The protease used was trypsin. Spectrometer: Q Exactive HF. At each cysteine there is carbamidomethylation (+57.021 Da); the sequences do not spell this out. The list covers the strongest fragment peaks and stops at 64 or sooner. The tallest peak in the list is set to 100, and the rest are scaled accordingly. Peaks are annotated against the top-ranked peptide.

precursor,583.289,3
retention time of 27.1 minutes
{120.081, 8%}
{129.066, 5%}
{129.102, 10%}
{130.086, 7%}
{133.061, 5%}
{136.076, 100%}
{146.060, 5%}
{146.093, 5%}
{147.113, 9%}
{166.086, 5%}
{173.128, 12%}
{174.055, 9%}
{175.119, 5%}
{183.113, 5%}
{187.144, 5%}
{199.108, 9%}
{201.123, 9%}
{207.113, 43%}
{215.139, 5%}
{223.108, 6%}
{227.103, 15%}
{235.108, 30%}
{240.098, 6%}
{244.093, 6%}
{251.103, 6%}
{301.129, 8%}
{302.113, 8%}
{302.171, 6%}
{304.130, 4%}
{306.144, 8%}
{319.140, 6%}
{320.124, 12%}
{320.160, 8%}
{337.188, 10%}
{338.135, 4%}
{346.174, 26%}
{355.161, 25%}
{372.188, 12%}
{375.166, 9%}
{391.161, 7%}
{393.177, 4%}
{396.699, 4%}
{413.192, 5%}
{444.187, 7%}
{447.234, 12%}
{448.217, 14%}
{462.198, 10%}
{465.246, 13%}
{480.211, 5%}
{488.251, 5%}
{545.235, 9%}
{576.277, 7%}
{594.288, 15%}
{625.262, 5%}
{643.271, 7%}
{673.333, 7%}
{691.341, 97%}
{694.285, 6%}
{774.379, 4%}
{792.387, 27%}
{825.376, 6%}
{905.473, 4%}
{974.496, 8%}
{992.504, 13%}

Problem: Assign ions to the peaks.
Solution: y1 147.11, y2 337.19, y3 465.25, y4 594.29, y5 691.34, y5²⁺ 346.17, y6 792.39, y6²⁺ 396.70, y7 905.47, y8 992.50, b2 235.11, b3 306.14, b4 393.18, b5 480.21, b6 643.27, y1-H2O 129.10, y1-NH3 130.09, y2-NH3 320.16, y3-H2O 447.23, y3-NH3 448.22, y4-H2O 576.28, y5-H2O 673.33, y6-H2O 774.38, y8-H2O 974.50, b4-H2O 375.17, b5-H2O 462.20, b6-H2O 625.26, b8-H2O 825.38, a2 207.11, int(LS-CO) 173.13, int(LS-H2O) 183.11, int(LT-CO) 187.14, int(TP) 199.11, int(LS) 201.12, int(LT) 215.14, int(SY-CO) 223.11, int(PE) 227.10, int(SY) 251.10, int(SLT) 302.17, int(QW(+3.99)) 319.14, int(SSY-H2O) 320.12, int(SSY) 338.14, int(PEQ) 355.16, int(PEQW(+3.99)) 545.24, imm(Y) 136.08

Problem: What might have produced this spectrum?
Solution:
1. YAASSYLSLTPEQW(+3.99)K (90%)

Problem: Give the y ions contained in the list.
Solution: y1, y2, y3, y4, y5, y6, y7 and y8.

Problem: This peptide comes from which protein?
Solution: Immunoglobulin lambda-1 light chain (P0DOX8), residues 176 to 190; the same sequence is also encoded elsewhere (other genes: 6).

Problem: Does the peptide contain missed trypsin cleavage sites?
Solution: Zero missed sites.

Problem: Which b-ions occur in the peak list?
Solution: b2, b3, b4, b5 and b6.